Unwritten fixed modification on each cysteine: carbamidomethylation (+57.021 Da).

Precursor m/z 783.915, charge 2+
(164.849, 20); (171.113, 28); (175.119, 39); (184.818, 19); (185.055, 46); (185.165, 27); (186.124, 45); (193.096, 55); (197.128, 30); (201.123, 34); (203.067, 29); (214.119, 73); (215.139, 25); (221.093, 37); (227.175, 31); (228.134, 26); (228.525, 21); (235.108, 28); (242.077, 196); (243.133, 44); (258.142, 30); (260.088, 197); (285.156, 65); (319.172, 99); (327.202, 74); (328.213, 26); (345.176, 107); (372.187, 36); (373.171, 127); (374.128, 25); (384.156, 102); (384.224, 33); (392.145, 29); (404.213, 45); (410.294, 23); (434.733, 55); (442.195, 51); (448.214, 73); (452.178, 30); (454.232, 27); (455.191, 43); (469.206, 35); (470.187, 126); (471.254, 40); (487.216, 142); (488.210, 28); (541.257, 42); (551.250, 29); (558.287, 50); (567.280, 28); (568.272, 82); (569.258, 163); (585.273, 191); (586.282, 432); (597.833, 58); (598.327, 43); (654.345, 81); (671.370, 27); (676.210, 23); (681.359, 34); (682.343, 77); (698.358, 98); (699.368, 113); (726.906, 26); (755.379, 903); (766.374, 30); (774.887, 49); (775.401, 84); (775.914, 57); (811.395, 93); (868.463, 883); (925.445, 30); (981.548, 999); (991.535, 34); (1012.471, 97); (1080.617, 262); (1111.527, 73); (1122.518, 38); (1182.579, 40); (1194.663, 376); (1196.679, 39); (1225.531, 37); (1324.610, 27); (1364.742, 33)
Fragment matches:
y1 +R 175.119
y3 +GS 319.172
y4 +E 448.214
y5 +H 585.273
y6 +L 698.358
y7 +G 755.379
y8 +I 868.463
y8²⁺ 434.733
y9 +I 981.548
y10 +V 1080.617
y11 +N 1194.663
y11²⁺ 597.833
b2 +DS 203.067
b3 +G 260.088
b4 +L 373.171
b5 +N 487.216
b6 +V 586.282
b7 +I 699.368
b2-H2O 185.055
b3-H2O 242.077
b5-H2O 469.206
b5-NH3 470.187
b6-H2O 568.272
b6-NH3 569.258
b7-H2O 681.359
b7-NH3 682.343
a4 345.176
a6 558.287
a7 671.370
parent-NH3²⁺ 775.401
internal-GL 171.113
internal-NV-CO 186.124
internal-NV 214.119
internal-II 227.175
internal-LN 228.134
internal-SGL 258.142
internal-GLN 285.156
internal-LNV 327.202
internal-SGLN 372.187
internal-GLNV 384.224
Shortlist:
#1 DSGLNVIIGLHEGSR - very strong
Molecular formula: C66H111N21O23
Monoisotopic mass: 1565.8162 Da
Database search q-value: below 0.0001
Protein's organism: Aquifex aeolicus
Stretches of unproven order: D1-S2, G13-S14

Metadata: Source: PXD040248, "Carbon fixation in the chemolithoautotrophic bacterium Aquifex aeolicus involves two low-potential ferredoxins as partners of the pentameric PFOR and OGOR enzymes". Organism of origin: Aquifex aeolicus. Sample details: strain: VF5; material: cells; medium: SME mineral medium with thiosulfate under H2/CO2; time: late exponential phase; extract: total protein extract (5% SDS), S-Trap digestion. Digestion enzyme: trypsin. Acquisition details: instrument Q Exactive, fragmentation HCD.